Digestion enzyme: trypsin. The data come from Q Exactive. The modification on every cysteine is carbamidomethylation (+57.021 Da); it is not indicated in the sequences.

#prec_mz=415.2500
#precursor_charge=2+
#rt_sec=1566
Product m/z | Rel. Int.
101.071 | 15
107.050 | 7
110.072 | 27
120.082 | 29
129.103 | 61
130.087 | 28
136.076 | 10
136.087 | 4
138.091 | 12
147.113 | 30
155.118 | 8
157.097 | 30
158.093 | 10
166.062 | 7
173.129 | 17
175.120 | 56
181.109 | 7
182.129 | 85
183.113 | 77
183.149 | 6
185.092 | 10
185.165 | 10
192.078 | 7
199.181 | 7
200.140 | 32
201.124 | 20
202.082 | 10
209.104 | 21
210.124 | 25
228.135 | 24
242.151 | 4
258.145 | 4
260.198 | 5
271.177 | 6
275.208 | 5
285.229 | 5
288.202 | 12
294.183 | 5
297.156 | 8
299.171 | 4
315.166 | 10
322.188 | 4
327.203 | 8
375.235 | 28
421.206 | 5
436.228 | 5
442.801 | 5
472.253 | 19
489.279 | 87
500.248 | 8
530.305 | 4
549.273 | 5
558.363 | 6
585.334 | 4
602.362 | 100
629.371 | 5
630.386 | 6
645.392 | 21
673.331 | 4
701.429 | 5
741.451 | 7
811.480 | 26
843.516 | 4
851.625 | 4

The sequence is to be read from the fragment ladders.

The precursor ion (m/z 415.2500, charge 2+) has a neutral mass of 828.485 Da.

y ladder, starting at 19.018 for water plus a proton, read from the C-terminus:
y1 175.120: +156.102 = R
y2 288.202: +113.082 = L/I
y3 375.235: +87.033 = S
y4 489.279: +114.044 = N
y5 602.362: +113.083 = L/I
y6 701.429: +99.067 = V
How far from the last y ion to MH+? 128.06 = Q

The matching peptide is QVINSIR; 828.482 Da is its calculated mass. Caveat: nothing in these steps tells L from I.

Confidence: 0.99
Assignments: 175.120 = y1+; 288.202 = y2+; 375.235 = y3+; 489.279 = y4+; 602.362 = y5+; 701.429 = y6+; 228.135 = b2+; 158.093 = y1-NH3+; 271.177 = y2-NH3+; 472.253 = y4-NH3+; 585.334 = y5-NH3+; 210.124 = b2-H2O+; 101.071 = a1+; 200.140 = a2+; 297.156 = int INS-H2O; 315.166 = int INS; 327.203 = int VIN